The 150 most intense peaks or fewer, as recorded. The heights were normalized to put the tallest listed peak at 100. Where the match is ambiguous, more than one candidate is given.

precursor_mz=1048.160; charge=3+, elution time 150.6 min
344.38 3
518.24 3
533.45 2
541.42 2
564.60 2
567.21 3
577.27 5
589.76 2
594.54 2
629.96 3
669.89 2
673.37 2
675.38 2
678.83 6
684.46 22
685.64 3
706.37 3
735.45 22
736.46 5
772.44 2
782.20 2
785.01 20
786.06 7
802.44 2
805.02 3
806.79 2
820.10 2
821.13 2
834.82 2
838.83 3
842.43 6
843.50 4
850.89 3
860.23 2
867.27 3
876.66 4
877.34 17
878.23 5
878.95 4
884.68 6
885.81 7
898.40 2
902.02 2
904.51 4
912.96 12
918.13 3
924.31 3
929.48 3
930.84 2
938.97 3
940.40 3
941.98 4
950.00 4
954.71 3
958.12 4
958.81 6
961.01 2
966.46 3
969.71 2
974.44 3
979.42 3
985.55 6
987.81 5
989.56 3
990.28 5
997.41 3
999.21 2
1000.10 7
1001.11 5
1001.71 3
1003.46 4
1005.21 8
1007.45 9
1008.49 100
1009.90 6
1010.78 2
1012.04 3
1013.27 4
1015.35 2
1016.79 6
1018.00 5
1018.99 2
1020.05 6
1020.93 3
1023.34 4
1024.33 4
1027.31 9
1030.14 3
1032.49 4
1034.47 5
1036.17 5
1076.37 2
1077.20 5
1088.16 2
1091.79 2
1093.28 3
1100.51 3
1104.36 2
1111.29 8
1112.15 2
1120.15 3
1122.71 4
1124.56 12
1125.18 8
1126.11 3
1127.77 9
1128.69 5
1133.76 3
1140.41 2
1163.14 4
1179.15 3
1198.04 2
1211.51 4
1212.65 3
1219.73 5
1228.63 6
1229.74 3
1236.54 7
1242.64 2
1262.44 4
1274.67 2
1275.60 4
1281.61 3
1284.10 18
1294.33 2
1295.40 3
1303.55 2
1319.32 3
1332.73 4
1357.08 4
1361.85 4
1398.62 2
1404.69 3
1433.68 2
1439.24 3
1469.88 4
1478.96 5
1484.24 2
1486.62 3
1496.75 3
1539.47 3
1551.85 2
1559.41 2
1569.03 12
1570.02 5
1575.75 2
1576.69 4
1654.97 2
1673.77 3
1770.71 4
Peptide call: [+229.1629]-NQLVSLSEQQLVDC[+57.0215]ATSYGNEGC[+57.0215]NGGL
Posterior probability: 90%
Lower-ranked matches: none
Intensity explained: 37%
Protein match: Cysteine proteinase 3 (PAPYR_4422, A0ABQ8UKC4)
Protein positions: 149-175
Taxon: Paratrimastix pyriformis
Termini: one end was not made by the enzyme
Stretches of unproven order: Q2-V4, S5-L6, S7-L11, D13-T16, S17-Y18, G19-N20, G22-L27
Fragment annotation:
1008.49 → b16++
735.45 → b11++
684.46 → b4
785.01 → b12++
1284.10 → b21++
877.34 → y9
1124.56 → b18-H2O++
1569.03 → b12
1127.77 → y11
884.68 → b6
878.23 → y9 iso1
577.27 → y6
1570.02 → b12 iso1
1128.69 → y11 iso1
1469.88 → b11
1673.77 → y16
706.37 → y7
344.38 → b1
685.64 → b4 iso1

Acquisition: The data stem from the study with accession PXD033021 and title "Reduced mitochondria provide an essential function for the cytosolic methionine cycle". In terms of species, the sample is from Paratrimastix pyriformis. Conditions of this sample: material: cells; tmt channels: differential centrifugation subcellular fractions (LOPIT). Proteins were digested with trypsin. Spectra from Orbitrap Fusion, fragmentation method CID. Fragment tolerance: 0.5 m/z.